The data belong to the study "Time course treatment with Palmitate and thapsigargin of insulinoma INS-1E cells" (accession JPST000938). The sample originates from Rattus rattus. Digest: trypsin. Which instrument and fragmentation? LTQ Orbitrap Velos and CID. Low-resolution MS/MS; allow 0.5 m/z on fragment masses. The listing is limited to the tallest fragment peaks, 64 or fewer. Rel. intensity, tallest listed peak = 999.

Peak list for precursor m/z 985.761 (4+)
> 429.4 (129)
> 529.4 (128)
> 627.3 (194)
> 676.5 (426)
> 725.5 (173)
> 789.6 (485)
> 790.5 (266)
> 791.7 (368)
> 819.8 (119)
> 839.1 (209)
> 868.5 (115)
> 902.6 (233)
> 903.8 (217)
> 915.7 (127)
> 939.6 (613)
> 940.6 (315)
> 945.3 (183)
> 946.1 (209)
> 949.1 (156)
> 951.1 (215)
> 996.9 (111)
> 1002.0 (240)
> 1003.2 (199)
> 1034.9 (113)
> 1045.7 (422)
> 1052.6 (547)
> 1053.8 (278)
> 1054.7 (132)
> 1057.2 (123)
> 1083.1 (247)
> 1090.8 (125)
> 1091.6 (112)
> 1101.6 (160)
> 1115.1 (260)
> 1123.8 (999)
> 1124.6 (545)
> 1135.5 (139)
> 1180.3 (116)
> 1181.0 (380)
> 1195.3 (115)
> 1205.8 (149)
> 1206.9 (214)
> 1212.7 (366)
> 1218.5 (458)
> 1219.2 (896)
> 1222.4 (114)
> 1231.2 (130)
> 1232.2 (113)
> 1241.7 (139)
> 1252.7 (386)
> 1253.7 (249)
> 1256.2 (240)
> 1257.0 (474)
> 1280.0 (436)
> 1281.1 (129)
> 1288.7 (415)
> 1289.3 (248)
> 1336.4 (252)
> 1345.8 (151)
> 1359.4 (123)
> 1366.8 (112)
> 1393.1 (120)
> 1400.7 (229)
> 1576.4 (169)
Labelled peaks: 529.4 y4 | 676.5 y5 | 789.6 y6 | 902.6 y7 | 1090.8 y9 | 1205.8 y10 | 819.8 y11(2+) | 1123.8 y16(2+) | 1180.3 y17(2+) | 868.5 b5 | 939.6 b6 | 1052.6 b7 | 1252.7 b9 | 791.7 b12(2+) | 1576.4 b23(2+) | 1359.4 b19-H2O(2+) | 790.5 y6 M+1 | 940.6 b6 M+1 | 1053.8 b7 M+1 | 1253.7 b9 M+1
Candidates, best first:
1. [iTRAQ8plex]-TAFDEAIAELDTLNEDSYK[iTRAQ8plex]DSTLIM[Oxidation]QLLR 99%
PTMs: an iTRAQ 8-plex tag on the N-terminus, an iTRAQ 8-plex tag on K19 and oxidation on M25 | Share of listed intensity explained: 38% | Backbone bonds with an ion: 13 of 28 | Order not shown by the fragments: T1-E5, A8-E9, L10-T12, N14-Y18, S21-T22, Q26-R29